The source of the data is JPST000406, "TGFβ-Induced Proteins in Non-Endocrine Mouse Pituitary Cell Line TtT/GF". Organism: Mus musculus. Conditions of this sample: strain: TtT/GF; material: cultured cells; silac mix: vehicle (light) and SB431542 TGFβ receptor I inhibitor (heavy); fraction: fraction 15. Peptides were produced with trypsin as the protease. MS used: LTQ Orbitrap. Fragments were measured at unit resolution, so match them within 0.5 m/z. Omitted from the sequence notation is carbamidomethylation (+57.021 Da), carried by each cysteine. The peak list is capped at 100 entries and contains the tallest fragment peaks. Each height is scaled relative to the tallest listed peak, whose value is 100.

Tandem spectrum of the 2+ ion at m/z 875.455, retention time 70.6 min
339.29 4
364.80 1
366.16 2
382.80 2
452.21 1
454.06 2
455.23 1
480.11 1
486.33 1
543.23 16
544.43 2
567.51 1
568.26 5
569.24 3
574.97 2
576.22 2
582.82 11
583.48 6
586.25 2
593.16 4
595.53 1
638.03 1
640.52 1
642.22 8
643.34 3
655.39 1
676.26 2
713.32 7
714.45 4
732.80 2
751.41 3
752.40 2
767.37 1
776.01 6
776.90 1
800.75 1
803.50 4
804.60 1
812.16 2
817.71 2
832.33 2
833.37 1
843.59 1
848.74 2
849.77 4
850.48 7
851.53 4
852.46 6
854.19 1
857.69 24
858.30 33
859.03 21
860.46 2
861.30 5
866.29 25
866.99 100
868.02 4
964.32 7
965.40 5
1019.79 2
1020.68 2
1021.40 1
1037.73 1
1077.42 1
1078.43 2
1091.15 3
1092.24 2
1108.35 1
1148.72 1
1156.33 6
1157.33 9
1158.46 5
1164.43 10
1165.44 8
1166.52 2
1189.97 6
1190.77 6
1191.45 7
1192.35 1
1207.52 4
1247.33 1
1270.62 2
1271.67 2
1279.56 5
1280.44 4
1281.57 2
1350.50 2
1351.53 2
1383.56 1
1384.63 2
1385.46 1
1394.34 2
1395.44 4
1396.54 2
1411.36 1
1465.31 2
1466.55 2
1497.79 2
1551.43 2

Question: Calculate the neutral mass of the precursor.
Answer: It is 1748.895 Da, since (m/z − 1.00728) × 2 gives that value.

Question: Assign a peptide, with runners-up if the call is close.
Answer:
- QASLADSLNHAVGFASR[Label:13C(6)] - 99%

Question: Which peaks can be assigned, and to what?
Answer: 339.29 y3+ +ASR[Label:13C(6)], 543.23 y5+ +GF, 642.22 y6+ +V, 713.32 y7+ +A, 850.48 y8+ +H, 964.32 y9+ +N, 1164.43 y11+ +SL, 582.82 y11++, 1279.56 y12+ +D, 776.01 y15++ +SLA, 1207.52 b12+, 568.26 b6-H2O+, 866.29 precursor-H2O++, 643.34 y6+ isotope, 714.45 y7+ isotope, 851.53 y8+ isotope, 965.40 y9+ isotope, 1165.44 y11+ isotope, 1280.44 y12+ isotope